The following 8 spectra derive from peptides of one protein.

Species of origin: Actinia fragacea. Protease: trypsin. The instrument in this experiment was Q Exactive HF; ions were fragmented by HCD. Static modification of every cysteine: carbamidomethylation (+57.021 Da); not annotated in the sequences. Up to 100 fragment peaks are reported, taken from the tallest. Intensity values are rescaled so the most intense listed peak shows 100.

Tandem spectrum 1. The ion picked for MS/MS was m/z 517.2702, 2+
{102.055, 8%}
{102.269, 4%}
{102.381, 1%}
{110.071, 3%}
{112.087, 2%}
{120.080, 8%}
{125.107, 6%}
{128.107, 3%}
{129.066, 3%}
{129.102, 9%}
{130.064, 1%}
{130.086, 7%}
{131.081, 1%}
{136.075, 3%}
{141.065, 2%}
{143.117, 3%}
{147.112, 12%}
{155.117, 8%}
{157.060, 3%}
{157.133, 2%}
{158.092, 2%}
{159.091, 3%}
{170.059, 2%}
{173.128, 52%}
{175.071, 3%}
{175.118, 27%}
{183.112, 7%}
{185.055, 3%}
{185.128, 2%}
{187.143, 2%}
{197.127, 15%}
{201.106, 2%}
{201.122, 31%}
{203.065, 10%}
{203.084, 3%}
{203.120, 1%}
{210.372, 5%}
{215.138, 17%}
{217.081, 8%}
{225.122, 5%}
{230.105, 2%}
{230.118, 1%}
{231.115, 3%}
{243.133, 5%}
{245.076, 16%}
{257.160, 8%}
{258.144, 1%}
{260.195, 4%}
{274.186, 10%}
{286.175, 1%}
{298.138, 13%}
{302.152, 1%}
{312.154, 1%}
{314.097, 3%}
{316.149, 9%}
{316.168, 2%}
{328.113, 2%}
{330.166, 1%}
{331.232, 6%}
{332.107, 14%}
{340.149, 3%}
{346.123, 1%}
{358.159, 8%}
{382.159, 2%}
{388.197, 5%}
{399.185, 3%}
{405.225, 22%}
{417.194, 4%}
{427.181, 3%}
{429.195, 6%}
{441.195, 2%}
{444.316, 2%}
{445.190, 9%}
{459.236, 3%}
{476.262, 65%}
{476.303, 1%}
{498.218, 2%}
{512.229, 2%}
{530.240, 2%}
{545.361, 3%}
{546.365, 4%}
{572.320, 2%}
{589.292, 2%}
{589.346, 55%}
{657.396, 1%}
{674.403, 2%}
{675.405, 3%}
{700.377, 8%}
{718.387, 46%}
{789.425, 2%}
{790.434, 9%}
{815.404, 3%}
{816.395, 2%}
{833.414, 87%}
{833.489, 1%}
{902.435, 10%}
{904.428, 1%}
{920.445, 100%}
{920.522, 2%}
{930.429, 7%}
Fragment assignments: 102.055 Imm-E, 112.087 Imm-R-NH3, 157.133 int(LA-CO), 158.092 y1-NH3, 173.128 a2, 175.071 int(SD-CO), 175.118 y1, 183.112 b2-H2O, 185.055 int(SD-H2O), 185.128 int(LA), 201.122 b2, 203.065 int(SD), 203.084 int(AM), 203.120 int(MV-CO), 215.138 int(EL-CO), 217.081 int(DE-CO), 225.122 int(EL-H2O), 231.115 int(MV), 243.133 int(EL), 245.076 int(DE), 257.160 y2-NH3, 274.186 y2, 298.138 b3-H2O, 302.152 int(AMV), 314.097 int(SDE-H2O), 316.149 b3, 316.168 int(LAM), 332.107 int(SDE), 340.149 int(DEL-H2O), 358.159 int(DEL), 388.197 y3-NH3, 405.225 y3, 417.194 a4, 427.181 b4-H2O, 429.195 int(DELA), 445.190 b4, 459.236 y4-NH3, 476.262 y4, 572.320 y5-NH3, 589.346 y5, 700.377 y6-H2O, 718.387 y6, 815.404 y7-H2O, 816.395 y7-NH3, 833.414 y7, 902.435 y8-H2O, 920.445 y8
Proposed sequence: LSDELAMVR (99%)

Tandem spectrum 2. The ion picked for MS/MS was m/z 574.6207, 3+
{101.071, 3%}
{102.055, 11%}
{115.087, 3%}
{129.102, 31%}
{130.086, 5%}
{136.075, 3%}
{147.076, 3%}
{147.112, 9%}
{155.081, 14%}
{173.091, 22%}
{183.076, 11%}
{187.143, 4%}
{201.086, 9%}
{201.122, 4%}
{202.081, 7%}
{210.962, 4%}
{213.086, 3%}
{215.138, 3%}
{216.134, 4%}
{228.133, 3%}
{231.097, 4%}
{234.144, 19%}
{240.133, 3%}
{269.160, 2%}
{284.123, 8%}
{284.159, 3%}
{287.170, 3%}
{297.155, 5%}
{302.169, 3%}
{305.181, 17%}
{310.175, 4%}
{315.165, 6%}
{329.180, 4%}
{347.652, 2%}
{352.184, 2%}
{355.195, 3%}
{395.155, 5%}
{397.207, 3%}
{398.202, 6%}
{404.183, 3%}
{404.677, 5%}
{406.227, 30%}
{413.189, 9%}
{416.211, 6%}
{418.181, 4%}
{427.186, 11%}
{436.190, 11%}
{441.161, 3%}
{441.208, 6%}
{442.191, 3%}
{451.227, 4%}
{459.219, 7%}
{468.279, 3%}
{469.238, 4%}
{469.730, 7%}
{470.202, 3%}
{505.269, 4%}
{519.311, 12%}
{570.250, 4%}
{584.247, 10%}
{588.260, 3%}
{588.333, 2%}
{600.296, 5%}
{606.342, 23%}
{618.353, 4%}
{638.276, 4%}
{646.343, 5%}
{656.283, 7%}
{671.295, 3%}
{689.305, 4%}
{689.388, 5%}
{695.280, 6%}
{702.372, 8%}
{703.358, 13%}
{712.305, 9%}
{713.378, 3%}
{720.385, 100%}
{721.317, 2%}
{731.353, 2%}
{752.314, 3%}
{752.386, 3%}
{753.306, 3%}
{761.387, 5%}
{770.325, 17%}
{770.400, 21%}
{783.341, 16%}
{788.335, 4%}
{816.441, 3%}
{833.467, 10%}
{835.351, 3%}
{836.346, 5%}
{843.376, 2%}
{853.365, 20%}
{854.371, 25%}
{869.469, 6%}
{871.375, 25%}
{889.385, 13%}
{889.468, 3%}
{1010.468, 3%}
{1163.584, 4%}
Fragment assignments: 102.055 a1, 129.102 y1-H2O, 130.086 y1-NH3, 147.112 y1, 173.091 a2, 183.076 b2-H2O, 187.143 int(TI-CO), 201.086 b2, 201.122 int(SL), 202.081 int(NS), 213.086 int(TE-H2O), 215.138 int(TI), 216.134 y2-H2O, 228.133 int(IN), 231.097 int(TE), 234.144 y2, 284.123 b3-H2O, 284.159 int(SLT-H2O), 287.170 y3-H2O, 297.155 int(INS-H2O), 302.169 int(SLT), 305.181 y3, 315.165 int(INS), 329.180 int(NTI), 352.184 y7-NH3^2, 406.227 y4, 416.211 int(TINS), 436.190 b8-H2O^2, 459.219 int(KDNT), 519.311 y5, 588.333 y6-H2O, 606.342 y6, 646.343 y12^2, 656.283 b6-H2O, 702.372 y7-H2O, 703.358 y7-NH3, 720.385 y7, 752.386 y14-H2O^2, 761.387 y14^2, 770.325 b7-H2O, 788.335 b7, 816.441 y8-NH3, 833.467 y8, 871.375 b8-H2O, 889.385 b8, 1163.584 y11
Proposed sequence: EATEKDNTINSLTASK (99%)
Likely interfering peptide: SSAKPEIGVAAQNCYK (3+), giving 310.175 y2, 470.202 y3, 584.247 y4, 600.296 b6, 712.305 y5, 713.378 b7, 770.400 b8, 783.341 y6, 869.469 b9, 1010.468 y9

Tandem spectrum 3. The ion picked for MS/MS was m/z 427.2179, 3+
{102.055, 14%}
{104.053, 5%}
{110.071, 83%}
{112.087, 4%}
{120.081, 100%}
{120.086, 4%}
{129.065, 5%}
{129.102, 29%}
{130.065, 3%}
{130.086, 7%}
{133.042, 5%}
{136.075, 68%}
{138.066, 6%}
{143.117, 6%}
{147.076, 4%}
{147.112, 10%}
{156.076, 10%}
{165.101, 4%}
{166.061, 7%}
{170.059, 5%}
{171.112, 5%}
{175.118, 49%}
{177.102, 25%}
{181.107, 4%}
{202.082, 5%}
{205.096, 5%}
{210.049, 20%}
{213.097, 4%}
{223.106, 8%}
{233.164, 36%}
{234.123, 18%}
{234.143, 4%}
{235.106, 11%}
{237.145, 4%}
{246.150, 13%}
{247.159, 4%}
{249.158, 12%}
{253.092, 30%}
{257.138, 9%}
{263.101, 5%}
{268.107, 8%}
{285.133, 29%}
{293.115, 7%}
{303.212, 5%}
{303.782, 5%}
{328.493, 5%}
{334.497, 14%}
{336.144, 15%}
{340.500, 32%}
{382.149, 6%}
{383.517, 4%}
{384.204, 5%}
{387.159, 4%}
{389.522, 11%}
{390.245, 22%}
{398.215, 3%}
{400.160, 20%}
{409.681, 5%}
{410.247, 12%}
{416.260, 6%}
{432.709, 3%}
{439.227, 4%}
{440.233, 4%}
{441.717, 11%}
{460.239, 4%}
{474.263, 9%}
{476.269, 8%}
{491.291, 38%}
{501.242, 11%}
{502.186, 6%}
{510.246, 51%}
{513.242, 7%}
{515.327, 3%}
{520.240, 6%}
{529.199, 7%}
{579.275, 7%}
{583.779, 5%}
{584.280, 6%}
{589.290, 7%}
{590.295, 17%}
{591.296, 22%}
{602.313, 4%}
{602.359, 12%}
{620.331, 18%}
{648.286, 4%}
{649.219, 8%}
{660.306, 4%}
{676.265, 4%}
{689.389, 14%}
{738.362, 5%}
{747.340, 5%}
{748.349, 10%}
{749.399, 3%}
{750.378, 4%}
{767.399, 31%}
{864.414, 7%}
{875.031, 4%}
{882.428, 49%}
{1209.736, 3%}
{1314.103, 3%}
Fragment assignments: 102.055 Imm-E, 110.071 Imm-H, 112.087 Imm-R-NH3, 120.081 Imm-F, 175.118 y1, 233.164 a2, 235.106 int(DF-CO), 237.145 y4-H2O^2, 246.150 y4^2, 253.092 int(HD), 257.138 int(FH-CO), 263.101 int(DF), 285.133 int(FH), 303.212 y2, 340.500 y8^3, 384.204 y6^2, 389.522 y9^3, 390.245 y3, 398.215 b3, 400.160 int(FHD), 432.709 y7-H2O^2, 441.717 y7^2, 474.263 y4-NH3, 491.291 y4, 501.242 y8-H2O^2, 510.246 y8^2, 513.242 b4, 529.199 int(HDFE), 583.779 y9^2, 584.280 y9^2 isotope, 620.331 y5, 660.306 b5, 750.378 y6-NH3, 767.399 y6, 864.414 y7-H2O, 882.428 y7
Proposed sequence: LFHDFETSKR (99%)

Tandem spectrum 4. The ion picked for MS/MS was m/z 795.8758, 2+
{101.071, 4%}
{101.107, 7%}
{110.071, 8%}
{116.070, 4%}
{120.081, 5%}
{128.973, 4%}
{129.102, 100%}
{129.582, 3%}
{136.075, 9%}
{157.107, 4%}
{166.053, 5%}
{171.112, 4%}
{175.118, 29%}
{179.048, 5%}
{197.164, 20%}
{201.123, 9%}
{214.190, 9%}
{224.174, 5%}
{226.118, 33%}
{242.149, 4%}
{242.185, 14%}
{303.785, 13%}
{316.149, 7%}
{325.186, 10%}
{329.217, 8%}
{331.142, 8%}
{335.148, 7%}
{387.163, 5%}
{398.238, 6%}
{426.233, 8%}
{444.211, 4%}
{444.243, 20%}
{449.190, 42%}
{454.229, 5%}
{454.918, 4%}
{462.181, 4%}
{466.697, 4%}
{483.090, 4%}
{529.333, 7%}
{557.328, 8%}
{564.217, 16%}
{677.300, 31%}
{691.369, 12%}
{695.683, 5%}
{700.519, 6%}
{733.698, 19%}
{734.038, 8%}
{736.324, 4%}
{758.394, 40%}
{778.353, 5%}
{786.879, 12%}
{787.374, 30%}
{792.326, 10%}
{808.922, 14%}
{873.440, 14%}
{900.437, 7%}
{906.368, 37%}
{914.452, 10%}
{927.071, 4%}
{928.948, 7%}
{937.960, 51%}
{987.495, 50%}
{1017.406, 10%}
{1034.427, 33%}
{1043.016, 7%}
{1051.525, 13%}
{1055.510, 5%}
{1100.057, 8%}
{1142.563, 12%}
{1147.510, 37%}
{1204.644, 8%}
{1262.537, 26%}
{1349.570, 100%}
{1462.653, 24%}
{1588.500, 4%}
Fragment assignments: 101.071 Imm-Q, 101.107 a1, 157.107 y1-H2O, 175.118 y1, 201.123 int(IS), 214.190 a2, 224.174 b2-H2O, 242.149 int(LQ), 242.185 b2, 316.149 int(ISD), 329.217 b3, 335.148 y2, 426.233 b4-H2O, 444.243 b4, 449.190 y3, 529.333 a5, 557.328 b5, 564.217 y4, 677.300 y5, 792.326 y6, 906.368 y7, 914.452 b8, 1017.406 y8-NH3, 1034.427 y8, 1142.563 b10, 1147.510 y9, 1262.537 y10, 1349.570 y11, 1462.653 y12
Proposed sequence: KISDLQNDLDNCR (99%)

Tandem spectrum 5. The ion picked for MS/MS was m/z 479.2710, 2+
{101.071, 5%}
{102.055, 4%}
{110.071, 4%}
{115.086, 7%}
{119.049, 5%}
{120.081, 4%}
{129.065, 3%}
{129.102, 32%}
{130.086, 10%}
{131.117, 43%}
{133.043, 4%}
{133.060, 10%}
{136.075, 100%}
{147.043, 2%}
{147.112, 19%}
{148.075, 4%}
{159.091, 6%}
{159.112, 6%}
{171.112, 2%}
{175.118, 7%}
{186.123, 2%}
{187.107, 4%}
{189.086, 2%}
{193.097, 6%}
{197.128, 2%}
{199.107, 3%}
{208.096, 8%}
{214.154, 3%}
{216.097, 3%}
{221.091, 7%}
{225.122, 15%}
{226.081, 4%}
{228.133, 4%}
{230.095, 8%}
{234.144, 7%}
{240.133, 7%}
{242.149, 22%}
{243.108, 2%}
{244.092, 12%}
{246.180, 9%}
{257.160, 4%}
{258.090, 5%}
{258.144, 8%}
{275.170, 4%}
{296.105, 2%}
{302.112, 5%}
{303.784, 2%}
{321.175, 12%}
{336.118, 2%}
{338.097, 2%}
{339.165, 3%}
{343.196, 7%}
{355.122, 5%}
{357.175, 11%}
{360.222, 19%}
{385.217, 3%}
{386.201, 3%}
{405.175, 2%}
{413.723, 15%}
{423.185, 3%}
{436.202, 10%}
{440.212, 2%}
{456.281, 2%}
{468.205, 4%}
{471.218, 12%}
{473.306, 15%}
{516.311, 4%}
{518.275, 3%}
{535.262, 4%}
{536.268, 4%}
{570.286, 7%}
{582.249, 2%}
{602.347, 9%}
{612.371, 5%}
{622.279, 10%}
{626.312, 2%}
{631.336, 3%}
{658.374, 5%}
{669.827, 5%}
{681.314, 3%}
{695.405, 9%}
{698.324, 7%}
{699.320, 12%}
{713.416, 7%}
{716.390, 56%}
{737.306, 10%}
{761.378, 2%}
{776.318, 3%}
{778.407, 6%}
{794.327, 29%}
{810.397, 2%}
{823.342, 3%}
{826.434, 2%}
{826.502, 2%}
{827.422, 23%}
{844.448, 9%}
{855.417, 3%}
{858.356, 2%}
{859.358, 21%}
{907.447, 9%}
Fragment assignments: 101.071 Imm-Q, 102.055 Imm-E, 129.102 y1-H2O, 130.086 y1-NH3, 147.112 y1, 214.154 a2, 225.122 b2-NH3, 242.149 b2, 246.180 y2, 339.165 b3-NH3, 343.196 y3-NH3, 357.175 int(NEL), 360.222 y3, 413.723 y7-H2O^2, 456.281 y4-NH3, 468.205 b4-NH3, 471.218 int(NELN), 473.306 y4, 602.347 y5, 716.390 y6, 826.434 y7-H2O, 827.422 y7-NH3, 844.448 y7
Proposed sequence: LQNELNVK (99%)
Likely interfering peptide: VSSEKEFDLQQK (3+), giving 187.107 b2, 275.170 y2, 516.311 y4, 631.336 y5, 778.407 y6, 907.447 y7

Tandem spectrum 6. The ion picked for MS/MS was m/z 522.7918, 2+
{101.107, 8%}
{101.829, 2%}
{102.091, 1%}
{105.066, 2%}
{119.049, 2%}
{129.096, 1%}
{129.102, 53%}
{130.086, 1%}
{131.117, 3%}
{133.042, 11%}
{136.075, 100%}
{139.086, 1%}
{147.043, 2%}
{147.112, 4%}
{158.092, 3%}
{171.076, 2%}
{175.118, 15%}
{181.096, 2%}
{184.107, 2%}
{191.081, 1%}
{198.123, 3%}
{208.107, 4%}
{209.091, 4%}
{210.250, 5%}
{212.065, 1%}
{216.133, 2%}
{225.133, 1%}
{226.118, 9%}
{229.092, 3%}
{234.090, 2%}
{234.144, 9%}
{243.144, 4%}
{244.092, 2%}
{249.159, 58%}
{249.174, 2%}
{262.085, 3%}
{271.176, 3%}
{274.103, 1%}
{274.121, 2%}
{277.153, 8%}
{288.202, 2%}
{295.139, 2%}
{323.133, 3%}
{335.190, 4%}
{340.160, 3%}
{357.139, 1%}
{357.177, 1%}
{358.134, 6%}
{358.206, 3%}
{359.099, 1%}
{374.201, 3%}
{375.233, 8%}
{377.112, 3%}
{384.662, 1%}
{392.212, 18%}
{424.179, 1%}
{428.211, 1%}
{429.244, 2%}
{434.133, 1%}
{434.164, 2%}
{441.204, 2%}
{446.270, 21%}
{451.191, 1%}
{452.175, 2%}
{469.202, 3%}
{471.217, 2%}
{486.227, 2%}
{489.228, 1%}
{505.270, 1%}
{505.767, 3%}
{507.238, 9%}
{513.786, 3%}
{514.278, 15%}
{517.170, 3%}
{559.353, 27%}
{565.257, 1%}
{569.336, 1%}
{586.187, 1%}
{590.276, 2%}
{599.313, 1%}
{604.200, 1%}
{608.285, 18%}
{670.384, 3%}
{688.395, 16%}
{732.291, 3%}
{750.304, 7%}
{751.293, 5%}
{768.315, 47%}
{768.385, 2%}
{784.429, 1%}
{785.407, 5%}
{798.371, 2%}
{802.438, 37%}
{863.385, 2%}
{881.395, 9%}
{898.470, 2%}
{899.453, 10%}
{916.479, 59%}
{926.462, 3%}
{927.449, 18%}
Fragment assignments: 101.107 a1, 158.092 y1-NH3, 175.118 y1, 225.133 b2-H2O, 226.118 b2-NH3, 243.144 b2, 271.176 y2-NH3, 288.202 y2, 340.160 b3-NH3, 357.177 int(NEI), 358.134 int(NNE), 358.206 y3-NH3, 375.233 y3, 428.211 int(NEIA), 429.244 y4-NH3, 446.270 y4, 469.202 b4-NH3, 471.217 int(NNEI), 486.227 b4, 513.786 precursor-H2O^2, 514.278 precursor-NH3^2, 559.353 y5, 599.313 b5, 670.384 y6-H2O, 688.395 y6, 784.429 y7-H2O, 785.407 y7-NH3, 802.438 y7, 898.470 y8-H2O, 899.453 y8-NH3, 916.479 y8
Proposed sequence: KNNEIASLR (99%)

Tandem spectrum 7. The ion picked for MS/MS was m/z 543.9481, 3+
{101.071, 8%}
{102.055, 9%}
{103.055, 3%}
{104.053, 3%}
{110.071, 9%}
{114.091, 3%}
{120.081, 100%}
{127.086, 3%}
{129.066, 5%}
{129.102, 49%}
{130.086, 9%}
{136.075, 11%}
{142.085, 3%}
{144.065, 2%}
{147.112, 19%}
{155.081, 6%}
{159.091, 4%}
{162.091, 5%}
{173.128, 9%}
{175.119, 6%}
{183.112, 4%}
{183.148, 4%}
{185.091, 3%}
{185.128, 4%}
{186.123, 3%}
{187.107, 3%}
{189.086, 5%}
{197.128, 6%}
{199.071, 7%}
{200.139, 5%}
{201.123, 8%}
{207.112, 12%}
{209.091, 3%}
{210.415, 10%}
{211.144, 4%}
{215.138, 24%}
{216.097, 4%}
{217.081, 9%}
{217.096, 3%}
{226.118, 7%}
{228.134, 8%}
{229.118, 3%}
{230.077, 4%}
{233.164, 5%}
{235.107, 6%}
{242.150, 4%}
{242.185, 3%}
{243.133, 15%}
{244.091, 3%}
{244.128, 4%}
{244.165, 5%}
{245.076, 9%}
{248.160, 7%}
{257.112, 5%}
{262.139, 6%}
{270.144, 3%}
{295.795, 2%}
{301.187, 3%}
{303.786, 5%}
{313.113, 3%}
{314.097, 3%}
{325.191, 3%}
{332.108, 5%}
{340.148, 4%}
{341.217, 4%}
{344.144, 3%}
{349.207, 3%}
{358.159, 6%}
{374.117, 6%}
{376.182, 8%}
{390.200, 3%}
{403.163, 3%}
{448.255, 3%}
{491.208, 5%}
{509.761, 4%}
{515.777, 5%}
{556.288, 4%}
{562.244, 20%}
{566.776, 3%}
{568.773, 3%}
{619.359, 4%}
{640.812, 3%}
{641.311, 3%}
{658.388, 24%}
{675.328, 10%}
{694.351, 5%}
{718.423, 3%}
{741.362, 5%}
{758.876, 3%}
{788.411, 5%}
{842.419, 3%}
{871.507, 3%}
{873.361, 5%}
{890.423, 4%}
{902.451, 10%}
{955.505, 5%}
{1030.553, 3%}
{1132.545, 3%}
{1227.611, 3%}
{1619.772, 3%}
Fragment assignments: 102.055 Imm-E, 129.102 y1-H2O, 130.086 y1-NH3, 147.112 y1, 215.138 a2, 243.133 b2, 244.128 y2-H2O, 262.139 y2, 340.148 b3-H2O, 341.217 int(NLL), 358.159 b3, 374.117 int(EDE), 376.182 y3, 491.208 y4, 515.777 y9^2, 562.244 y5, 675.328 y6, 694.351 y12^2, 758.876 y13^2, 788.411 y7, 842.419 b7, 902.451 y8, 955.505 b8, 1030.553 y9
Proposed sequence: LEDEIKNLLADNDK (99%)

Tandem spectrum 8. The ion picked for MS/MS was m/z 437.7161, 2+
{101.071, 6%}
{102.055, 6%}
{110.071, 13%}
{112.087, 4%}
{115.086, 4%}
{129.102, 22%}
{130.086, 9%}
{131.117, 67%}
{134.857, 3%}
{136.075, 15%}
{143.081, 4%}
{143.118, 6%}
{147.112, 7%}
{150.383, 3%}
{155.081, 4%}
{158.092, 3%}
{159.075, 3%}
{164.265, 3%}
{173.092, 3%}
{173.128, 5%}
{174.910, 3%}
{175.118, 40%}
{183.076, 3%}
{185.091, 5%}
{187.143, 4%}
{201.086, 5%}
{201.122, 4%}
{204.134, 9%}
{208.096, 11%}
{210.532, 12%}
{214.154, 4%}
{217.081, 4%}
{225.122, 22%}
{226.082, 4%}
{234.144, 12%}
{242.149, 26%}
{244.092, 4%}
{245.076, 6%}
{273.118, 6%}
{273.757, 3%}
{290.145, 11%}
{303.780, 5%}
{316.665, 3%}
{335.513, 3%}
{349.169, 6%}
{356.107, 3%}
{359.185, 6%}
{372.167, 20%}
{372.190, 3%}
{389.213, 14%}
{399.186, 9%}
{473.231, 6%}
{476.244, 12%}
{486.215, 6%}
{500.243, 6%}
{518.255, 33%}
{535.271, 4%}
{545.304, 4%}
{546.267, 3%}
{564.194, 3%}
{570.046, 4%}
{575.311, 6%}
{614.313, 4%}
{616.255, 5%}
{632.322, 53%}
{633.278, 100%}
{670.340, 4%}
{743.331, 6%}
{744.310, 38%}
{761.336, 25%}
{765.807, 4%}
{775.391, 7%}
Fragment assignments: 101.071 Imm-Q, 102.055 Imm-E, 112.087 Imm-R-NH3, 158.092 y1-NH3, 175.118 y1, 214.154 a2, 217.081 int(DE-CO), 225.122 b2-NH3, 242.149 b2, 244.092 int(QD), 245.076 int(DE), 273.118 y2-NH3, 290.145 y2, 372.167 y6-H2O^2, 372.190 y3-NH3, 389.213 y3, 486.215 b4, 500.243 y4-H2O, 518.255 y4, 616.255 y5-NH3, 633.278 y5, 743.331 y6-H2O, 744.310 y6-NH3, 761.336 y6
Proposed sequence: LQDEVDR (99%)

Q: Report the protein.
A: Major antigen-like (LOC116302485, A0A6P8ILG1, Actinia tenebrosa).